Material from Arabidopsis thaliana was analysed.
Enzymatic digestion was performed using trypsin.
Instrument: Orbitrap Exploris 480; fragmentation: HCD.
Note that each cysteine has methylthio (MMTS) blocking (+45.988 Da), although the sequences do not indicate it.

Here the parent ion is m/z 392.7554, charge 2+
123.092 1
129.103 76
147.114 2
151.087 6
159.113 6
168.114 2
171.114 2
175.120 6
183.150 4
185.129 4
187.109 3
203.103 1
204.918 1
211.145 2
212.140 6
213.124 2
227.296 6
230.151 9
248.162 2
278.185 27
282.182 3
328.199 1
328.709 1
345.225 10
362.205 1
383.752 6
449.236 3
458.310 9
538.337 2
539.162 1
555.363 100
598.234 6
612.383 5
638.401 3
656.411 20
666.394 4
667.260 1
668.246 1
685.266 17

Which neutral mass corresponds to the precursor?
That works out to 783.496 Da: (m/z − 1.00728) × 2.

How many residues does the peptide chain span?
Length: 7 residues.

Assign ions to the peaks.
175.120 (y1), 185.129 (internal IA), 212.140 (b2-H2O), 213.124 (b2-NH3), 230.151 (b2), 278.185 (y5++), 328.709 (y6++), 383.752 (prec-H2O++), 458.310 (y4), 538.337 (y5-NH3), 555.363 (y5), 638.401 (y6-H2O), 656.411 (y6)

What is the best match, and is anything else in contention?
KTPVIAR
How sure: fairly confident, 90%
Not ruled out: none

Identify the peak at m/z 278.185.
You are looking at y5++ at m/z 278.185, which corresponds to the last 5 residues (PVIAR), charge 2+.

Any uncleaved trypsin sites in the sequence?
The missed-cleavage count is 1, with no cut after K1.

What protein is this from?
Lysine-specific demethylase JMJ14 (JMJ14, Q8GUI6), residues 463 to 469; it is shared, with other genes numbering 3.

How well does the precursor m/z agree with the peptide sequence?
m/z calculated: 392.7556. Resulting error: -0.5 ppm.